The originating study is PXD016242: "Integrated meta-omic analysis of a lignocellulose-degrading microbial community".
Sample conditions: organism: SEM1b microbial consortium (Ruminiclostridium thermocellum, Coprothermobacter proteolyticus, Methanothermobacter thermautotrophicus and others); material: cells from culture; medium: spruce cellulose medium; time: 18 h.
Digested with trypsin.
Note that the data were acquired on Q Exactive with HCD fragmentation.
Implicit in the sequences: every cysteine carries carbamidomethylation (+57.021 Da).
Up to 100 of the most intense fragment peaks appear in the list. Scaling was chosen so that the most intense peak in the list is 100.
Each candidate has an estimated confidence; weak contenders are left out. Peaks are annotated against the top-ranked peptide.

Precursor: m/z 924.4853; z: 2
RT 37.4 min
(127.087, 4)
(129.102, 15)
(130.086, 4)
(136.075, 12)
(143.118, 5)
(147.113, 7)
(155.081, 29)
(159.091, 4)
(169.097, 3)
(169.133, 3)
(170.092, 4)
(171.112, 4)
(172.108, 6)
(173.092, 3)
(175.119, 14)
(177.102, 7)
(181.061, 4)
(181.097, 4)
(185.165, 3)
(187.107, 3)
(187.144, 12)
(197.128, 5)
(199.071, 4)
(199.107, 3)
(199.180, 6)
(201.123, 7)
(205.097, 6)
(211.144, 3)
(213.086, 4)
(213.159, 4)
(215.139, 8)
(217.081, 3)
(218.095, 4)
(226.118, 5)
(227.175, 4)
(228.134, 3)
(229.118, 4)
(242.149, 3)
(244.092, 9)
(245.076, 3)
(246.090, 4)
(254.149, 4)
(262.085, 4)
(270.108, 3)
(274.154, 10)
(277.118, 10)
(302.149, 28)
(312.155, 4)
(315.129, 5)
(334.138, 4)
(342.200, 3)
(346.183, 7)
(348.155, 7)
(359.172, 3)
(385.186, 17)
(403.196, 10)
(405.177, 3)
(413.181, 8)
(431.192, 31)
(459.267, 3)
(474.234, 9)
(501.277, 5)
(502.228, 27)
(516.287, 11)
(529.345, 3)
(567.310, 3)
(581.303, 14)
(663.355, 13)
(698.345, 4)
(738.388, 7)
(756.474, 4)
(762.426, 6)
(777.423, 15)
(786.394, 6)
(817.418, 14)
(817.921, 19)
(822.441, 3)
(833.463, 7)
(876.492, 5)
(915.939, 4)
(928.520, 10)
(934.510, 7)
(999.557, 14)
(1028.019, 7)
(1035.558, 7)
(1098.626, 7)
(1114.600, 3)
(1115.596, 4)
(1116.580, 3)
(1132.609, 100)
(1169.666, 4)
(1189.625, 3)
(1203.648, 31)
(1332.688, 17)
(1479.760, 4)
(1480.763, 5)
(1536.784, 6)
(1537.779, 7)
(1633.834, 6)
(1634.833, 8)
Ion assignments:
175.119  y1 +R
346.183  y3 +GN
459.267  y4 +L
663.355  y6 +FG
762.426  y7 +V
833.463  y8 +A
934.510  y9 +T
1035.558  y10 +T
1132.609  y11 +P
1203.648  y12 +A
1479.760  y14 +FE
1536.784  y15 +G
1633.834  y16 +P
817.418  y16++
215.139  b2 +LT
1332.688  b13
1114.600  y11-H2O
197.128  b2-H2O
698.345  b7-H2O
187.144  a2
228.134  int(GLG)
302.149  int(PGF)
334.138  int(GFE)
348.155  int(FEA)
403.196  int(TPGF)
405.177  int(GFEA)
431.192  int(PGFE)
502.228  int(PGFEA)
817.921  y16++ M+1
1115.596  y11-H2O M+1
1480.763  y14 M+1
1537.779  y15 M+1
1634.833  y16 M+1
Interpretation: LTPGFEAPTTAVFGLGNR
How sure: 99%
Mods: none | Calculated mass: 1846.9577 Da | Mass error: -0.9 ppm | Matched intensity: 51% | Bond coverage: 14 of 17 | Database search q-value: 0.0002